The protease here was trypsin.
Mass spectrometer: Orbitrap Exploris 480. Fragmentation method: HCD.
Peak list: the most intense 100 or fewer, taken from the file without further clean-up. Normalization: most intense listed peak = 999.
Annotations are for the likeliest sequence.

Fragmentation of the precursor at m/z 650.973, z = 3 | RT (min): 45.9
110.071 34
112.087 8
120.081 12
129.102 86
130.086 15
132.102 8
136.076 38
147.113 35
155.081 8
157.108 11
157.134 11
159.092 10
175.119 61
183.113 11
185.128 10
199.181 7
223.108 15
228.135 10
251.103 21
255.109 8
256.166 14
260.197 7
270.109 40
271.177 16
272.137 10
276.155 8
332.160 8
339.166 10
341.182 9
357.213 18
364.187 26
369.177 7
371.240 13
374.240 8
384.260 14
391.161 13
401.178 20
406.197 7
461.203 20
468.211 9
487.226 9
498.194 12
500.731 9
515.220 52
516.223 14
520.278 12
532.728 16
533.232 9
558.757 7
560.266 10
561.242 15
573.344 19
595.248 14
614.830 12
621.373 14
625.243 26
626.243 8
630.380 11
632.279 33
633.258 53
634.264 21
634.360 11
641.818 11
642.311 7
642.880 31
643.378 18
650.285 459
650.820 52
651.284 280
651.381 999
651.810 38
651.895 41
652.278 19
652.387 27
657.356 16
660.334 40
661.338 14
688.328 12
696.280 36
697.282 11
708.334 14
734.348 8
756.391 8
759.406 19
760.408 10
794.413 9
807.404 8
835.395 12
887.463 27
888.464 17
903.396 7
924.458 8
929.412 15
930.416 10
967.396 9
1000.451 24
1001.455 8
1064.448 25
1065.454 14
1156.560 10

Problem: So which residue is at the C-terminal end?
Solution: K = lysine.

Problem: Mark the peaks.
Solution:
| m/z | ion |
|---|---|
| 129.10 | y1-18 |
| 130.09 | y1-17 |
| 136.08 | Y immonium |
| 147.11 | y1 |
| 183.11 | b2-17 |
| 228.14 | internal-VAG |
| 270.11 | internal-PGD |
| 332.16 | internal-APY |
| 369.18 | internal-PGDV |
| 391.16 | y3-17 |
| 461.20 | internal-PYAE |
| 500.73 | y10-64(2+) |
| 532.73 | y10(2+) |
| 533.23 | y10(2+) iso1 |
| 561.24 | y5-64 |
| 625.24 | y5 |
| 626.24 | y5 iso1 |
| 632.28 | y6-64 |
| 660.33 | b6 |
| 661.34 | b6 iso1 |
| 688.33 | internal-PYAEVQ |
| 696.28 | y6 |
| 697.28 | y6 iso1 |
| 759.41 | b7 |
| 760.41 | b7 iso1 |
| 887.46 | b8 |
| 888.46 | b8 iso1 |
| 903.40 | y17-17(2+) |
| 967.40 | y9 |
| 1000.45 | y10-64 |
| 1001.46 | y10-64 iso1 |
| 1064.45 | y10 |
| 1065.45 | y10 iso1 |
| 1156.56 | b11 |

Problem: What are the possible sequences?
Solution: KAPYAEVQPGDVAGC(+57.02)NM(+15.99)K (0.99)

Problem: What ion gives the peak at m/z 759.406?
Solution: m/z 759.406 is labelled b7, which refers to the first 7 residues (KAPYAEV), charge 1+.